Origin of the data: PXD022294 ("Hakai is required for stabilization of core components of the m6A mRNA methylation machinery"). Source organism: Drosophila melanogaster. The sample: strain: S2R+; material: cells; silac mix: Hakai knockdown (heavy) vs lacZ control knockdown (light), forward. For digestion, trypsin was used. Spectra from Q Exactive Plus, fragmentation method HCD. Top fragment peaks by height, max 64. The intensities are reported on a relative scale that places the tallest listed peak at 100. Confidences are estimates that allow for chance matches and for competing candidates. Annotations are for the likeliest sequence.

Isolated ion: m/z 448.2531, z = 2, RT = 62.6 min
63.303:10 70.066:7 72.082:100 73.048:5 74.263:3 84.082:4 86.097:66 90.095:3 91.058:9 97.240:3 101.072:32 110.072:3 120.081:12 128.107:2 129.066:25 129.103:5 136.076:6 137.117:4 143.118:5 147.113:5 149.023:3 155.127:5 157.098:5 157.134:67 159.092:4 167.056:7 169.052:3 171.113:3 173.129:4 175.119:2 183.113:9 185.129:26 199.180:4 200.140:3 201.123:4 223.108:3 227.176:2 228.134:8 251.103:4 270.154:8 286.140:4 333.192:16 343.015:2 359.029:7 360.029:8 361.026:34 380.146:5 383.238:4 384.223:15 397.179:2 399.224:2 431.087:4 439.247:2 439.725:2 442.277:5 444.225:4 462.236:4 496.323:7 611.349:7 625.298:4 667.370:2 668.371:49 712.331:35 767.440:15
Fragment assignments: [(72.082, "imm(V)"), (86.097, "imm(L/I)"), (101.072, "a2"), (129.066, "b2"), (129.103, "int(VG-CO)"), (137.117, "y1-H2O"), (143.118, "int(AV-CO)"), (155.127, "y1"), (157.098, "int(VG)"), (171.113, "int(AV)"), (199.180, "int(LL-CO)"), (200.140, "a3"), (227.176, "int(LL)"), (228.134, "b3"), (270.154, "y2"), (286.140, "int(GDL)"), (383.238, "y3"), (384.223, "y7(2+)"), (399.224, "int(GDLL)"), (439.247, "p-H2O(2+)"), (496.323, "y4"), (611.349, "y5"), (668.371, "y6"), (767.440, "y7")]
ID: GAVGDLLDK[+8.0142]
Probability correct: 0.99
Chemical formula: C32[13C]6H66N8[15N]2O14
Error: +1.6 ppm
Cleavages seen: 7 of 8
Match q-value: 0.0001
Organism: Drosophila melanogaster
Residues whose order the peaks leave open: G1-A2